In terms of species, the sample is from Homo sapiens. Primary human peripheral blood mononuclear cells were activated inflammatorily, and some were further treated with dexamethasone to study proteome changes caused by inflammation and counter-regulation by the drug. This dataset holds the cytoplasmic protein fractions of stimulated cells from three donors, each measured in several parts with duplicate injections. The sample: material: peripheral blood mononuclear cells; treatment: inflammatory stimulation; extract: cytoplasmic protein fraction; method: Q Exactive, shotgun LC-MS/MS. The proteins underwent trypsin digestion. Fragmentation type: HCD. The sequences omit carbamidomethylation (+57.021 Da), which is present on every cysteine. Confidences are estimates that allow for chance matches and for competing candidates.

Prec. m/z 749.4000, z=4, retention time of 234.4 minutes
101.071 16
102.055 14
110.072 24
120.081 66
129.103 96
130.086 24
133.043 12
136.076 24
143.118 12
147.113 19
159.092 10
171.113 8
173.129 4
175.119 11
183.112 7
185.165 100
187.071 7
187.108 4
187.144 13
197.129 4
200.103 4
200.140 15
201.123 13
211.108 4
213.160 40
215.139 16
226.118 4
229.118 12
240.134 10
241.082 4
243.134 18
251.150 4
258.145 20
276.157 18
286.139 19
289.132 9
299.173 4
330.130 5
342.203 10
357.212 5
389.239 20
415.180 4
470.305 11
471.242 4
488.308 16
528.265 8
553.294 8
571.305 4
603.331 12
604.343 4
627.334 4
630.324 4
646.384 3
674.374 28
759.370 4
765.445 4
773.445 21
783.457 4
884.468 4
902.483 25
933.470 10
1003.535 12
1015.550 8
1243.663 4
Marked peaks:
- 185.165: a2
- 129.103: y1-H2O
- 120.081: Imm-F
- 213.160: b2
- 674.374: y6
- 902.483: y8
- 136.076: Imm-Y
- 130.086: y1-NH3
- 773.445: y7
- 258.145: y2-H2O
- 389.239: y3
- 147.113: y1
- 286.139: VAD internal
- 243.134: LE internal
- 276.157: y2
- 488.308: y4
- 215.139: LE-CO internal
- 101.071: Imm-Q
- 200.140: AK internal
- 102.055: Imm-E
- 201.123: VE-CO internal
- 143.118: GI-CO internal
- 603.331: y5
- 133.043: Imm-C(cam)
- 1003.535: b9
- 229.118: VE internal
- 470.305: y4-H2O
- 342.203: b3
- 933.470: b16++
- 289.132: CK internal
- 171.113: GI internal
- 1015.550: y9
- 187.071: AD internal
- 330.130: EEA internal
- 357.212: KDL internal
- 415.180: EVAD internal
- 1243.663: y11
- 783.457: b7
- 884.468: y8-H2O
- 299.173: GIQ internal
- 200.103: QA internal
- 471.242: b4
- 211.108: VE-H2O internal
- 765.445: b7-H2O
Top hit: LVEEAKLYGIQAFCKDLLEVADVLEK picked at isotope +1 (0.60); else LVEEAKLYGIQ[Deamidated]AFCKDLLEVADVLEK (0.30)
From protein: GrpE protein homolog 1, mitochondrial (GRPEL1, Q9HAV7) | Location: 95-120 | Species: Homo sapiens